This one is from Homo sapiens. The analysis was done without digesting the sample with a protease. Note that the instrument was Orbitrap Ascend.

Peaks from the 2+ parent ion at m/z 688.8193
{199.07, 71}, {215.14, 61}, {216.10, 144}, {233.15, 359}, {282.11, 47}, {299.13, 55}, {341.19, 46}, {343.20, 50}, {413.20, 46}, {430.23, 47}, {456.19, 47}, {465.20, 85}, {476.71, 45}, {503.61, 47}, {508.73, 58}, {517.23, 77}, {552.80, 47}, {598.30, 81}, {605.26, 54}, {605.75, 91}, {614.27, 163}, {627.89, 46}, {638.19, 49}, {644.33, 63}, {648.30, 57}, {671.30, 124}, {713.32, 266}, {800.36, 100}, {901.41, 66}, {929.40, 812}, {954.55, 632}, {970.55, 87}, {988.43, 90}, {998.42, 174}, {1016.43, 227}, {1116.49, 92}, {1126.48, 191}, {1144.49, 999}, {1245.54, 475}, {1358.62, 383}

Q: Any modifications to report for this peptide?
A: The answer is no.

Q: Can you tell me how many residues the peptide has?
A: 12 residues in total.

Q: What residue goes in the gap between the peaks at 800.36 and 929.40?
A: Gap: 129.04 | Match: glutamate (E) | Residue mass: 129.04

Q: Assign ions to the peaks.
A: 215.14 [y2-18] | 216.10 [int SQ] | 233.15 [y2] | 341.19 [b3] | 343.20 [y3-18] | 430.23 [y4-18] | 465.20 [b8^2] | 598.30 [b5] | 614.27 [b11-18^2] | 713.32 [b6] | 800.36 [b7] | 901.41 [a8] | 929.40 [b8] | 998.42 [b9-18] | 1016.43 [b9] | 1116.49 [a10] | 1126.48 [b10-18] | 1144.49 [b10] | 1245.54 [b11]

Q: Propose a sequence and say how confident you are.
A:
  SPREQDSESQTL (almost certain)